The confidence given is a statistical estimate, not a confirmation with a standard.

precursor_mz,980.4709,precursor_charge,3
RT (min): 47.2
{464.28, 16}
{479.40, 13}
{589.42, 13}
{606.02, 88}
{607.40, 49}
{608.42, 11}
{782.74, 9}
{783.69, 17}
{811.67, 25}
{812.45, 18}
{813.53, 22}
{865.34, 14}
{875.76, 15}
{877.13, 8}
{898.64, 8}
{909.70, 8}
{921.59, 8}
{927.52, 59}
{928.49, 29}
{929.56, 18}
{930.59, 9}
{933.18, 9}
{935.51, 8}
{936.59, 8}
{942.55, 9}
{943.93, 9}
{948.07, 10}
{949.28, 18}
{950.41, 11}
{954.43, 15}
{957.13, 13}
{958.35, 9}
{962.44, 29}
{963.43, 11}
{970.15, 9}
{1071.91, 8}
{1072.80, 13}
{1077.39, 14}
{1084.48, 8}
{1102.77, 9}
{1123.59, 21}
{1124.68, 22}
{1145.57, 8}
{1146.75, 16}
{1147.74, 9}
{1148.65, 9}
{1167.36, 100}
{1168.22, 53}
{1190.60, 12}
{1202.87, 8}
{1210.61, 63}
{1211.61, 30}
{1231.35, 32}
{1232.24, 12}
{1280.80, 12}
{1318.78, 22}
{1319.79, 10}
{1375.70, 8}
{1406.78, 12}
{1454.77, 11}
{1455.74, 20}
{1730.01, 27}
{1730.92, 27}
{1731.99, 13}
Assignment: GPPGAVGAPGPQGFQGPAGEPGEPGQTGPAGSR (0.90)
Modifications: none
Monoisotopic mass: 2938.3958 Da
Bond coverage: 11 of 32
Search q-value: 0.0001
Neutral mass: 2938.391 Da
Order not fixed by the main ion series: G1-A5, P9-G13, P17-E20, P21-G22, P24-R33
Fragment matches: y10+ (927.52) | y10++ (464.28) | y13+ (1210.61) | y13++ (606.02) | y18++ (811.67) | y19++ (875.76) | y20++ (949.28) | y25++ (1167.36) | y26++ (1202.87) | y27++ (1231.35) | y28++ (1280.80) | b6+ (479.40) | b8+ (607.40) | b14+ (1190.60) | b15+ (1318.78) | b16+ (1375.70) | b20+ (1730.01) | b20++ (865.34) | b22++ (942.55) | y10-H2O+ (909.70) | b8-H2O+ (589.42) | b17-H2O+ (1454.77) | b8+ iso1 (608.42) | y10+ iso1 (928.49) | y13+ iso1 (1211.61) | b15+ iso1 (1319.79) | b20+ iso1 (1730.92)

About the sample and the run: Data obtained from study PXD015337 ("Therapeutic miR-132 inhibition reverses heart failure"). The sample comes from Rattus norvegicus. The sample: material: neonatal rat cardiomyocytes, membrane protein fraction. Protease: trypsin. The experiment used Orbitrap Fusion Lumos as its mass spectrometer. The fragment scans are low resolution (about ±0.5 m/z).